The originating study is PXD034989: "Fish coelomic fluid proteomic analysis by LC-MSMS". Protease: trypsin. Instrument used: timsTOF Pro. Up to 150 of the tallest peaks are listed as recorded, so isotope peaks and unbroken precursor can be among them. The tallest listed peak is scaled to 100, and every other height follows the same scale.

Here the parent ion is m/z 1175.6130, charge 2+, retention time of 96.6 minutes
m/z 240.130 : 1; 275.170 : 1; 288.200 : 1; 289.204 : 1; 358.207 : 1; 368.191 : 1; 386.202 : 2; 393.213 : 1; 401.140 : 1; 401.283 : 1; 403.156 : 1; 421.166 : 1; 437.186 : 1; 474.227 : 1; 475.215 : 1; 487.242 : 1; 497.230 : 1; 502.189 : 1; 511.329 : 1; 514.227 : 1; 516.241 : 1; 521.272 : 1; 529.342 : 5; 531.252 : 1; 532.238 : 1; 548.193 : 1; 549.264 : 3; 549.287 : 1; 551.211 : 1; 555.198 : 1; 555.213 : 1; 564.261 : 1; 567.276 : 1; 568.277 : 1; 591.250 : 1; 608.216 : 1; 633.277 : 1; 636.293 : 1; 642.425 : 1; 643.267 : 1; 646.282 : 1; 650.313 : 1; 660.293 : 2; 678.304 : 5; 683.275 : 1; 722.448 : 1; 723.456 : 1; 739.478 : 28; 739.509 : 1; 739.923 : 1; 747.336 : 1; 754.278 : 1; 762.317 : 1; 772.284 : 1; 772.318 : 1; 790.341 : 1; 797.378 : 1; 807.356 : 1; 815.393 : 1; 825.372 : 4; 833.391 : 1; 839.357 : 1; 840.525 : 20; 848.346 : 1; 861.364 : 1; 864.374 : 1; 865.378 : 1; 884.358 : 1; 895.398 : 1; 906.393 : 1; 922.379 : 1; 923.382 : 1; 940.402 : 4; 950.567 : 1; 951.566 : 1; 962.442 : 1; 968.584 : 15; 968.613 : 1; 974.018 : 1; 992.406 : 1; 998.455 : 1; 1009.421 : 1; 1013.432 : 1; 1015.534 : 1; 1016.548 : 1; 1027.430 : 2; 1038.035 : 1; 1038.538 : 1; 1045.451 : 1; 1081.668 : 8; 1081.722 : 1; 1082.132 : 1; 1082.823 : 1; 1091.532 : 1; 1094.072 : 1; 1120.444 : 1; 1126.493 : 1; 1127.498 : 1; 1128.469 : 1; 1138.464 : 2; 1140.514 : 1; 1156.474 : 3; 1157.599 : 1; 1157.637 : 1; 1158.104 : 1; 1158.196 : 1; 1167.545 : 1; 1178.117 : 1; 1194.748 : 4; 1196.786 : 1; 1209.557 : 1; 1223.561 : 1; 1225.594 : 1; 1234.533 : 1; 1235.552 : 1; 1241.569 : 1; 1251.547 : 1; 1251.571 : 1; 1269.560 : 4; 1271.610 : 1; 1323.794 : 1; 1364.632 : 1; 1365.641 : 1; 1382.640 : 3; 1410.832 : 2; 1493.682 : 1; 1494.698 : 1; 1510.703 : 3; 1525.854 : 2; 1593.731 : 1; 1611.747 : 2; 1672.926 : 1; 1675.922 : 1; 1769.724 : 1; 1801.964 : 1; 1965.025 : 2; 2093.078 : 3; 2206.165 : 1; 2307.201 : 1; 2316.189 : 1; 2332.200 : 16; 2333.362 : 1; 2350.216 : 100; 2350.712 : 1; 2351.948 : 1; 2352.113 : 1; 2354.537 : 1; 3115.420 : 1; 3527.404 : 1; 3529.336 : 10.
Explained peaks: 288.200 (y(2)), 401.283 (y(3)), 529.342 (y(4)), 642.425 (y(5)), 739.478 (y(6)), 840.525 (y(7)), 968.584 (y(8)), 1081.668 (y(9)), 1194.748 (y(10)), 1323.794 (y(11)), 1410.832 (y(12)), 1525.854 (y(13)), 1672.926 (y(14)), 1801.964 (y(15)), 1965.025 (y(16)), 2093.078 (y(17)), 2206.165 (y(18)), 386.202 (b(4)), 549.264 (b(5)), 678.304 (b(6)), 825.372 (b(7)), 940.402 (b(8)), 1027.430 (b(9)), 1156.474 (b(10)), 1269.560 (b(11)), 1382.640 (b(12)), 1510.703 (b(13)), 1611.747 (b(14)), 511.329 (y(4)-H2O), 722.448 (y(6)-NH3), 950.567 (y(8)-H2O), 974.018 (y(16)-H2O++), 1038.035 (y(17)-H2O++), 240.130 (b(3)-H2O), 368.191 (b(4)-H2O), 531.252 (b(5)-H2O), 532.238 (b(5)-NH3), 660.293 (b(6)-H2O), 807.356 (b(7)-H2O), 1009.421 (b(9)-H2O), 1138.464 (b(10)-H2O), 1251.547 (b(11)-H2O), 1364.632 (b(12)-H2O), 1493.682 (b(13)-NH3), 1593.731 (b(14)-H2O), 358.207 (a(4)), 521.272 (a(5)), 650.313 (a(6)), 797.378 (a(7)), 1241.569 (a(11)), 2350.216 (precursor), 951.566 (y(8)-H2O iso1), 1038.538 (y(17)-H2O++ iso1), 1365.641 (b(12)-H2O iso1), 1494.698 (b(13)-NH3 iso1)
Possible identities:
  GSLQYEFDSELLQTPIQLLR: 0.99
Modified residues: none
Molecular formula: C106H168N26O34
Theoretical neutral mass: 2349.2216 Da
Backbone bonds with an ion: 17 of 19
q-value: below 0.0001
Precursor neutral mass: 2349.211 Da